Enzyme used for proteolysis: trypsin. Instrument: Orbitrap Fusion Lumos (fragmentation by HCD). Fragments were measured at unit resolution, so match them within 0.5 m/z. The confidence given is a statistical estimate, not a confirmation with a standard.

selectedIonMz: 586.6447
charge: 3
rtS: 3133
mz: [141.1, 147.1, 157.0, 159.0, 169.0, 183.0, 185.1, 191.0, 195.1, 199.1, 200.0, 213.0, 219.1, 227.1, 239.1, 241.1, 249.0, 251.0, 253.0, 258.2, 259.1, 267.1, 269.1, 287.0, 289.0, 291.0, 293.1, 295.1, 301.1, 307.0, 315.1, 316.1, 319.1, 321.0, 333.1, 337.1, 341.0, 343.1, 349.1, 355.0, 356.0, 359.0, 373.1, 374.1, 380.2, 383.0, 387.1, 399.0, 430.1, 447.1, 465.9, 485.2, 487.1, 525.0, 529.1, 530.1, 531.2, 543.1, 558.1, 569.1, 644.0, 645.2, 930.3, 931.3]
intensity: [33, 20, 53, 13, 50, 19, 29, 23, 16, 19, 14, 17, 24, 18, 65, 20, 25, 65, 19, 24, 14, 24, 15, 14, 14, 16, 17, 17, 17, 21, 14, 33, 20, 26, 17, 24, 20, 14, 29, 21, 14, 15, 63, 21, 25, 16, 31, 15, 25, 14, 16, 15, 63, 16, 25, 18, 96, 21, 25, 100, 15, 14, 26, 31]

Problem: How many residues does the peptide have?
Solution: Residues: 17.

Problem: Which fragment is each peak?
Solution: 147.1 = y1, 157.0 = a2, 185.1 = b2, 251.0 = y4(2+) or b5(2+), 373.1 = y3, 374.1 = y3 13C, 465.9 = y9(2+), 930.3 = y9

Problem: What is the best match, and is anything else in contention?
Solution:
- ALPAFAQEPSSASKPEK, confident, 99%

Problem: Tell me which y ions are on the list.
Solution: y1, y3 and y9.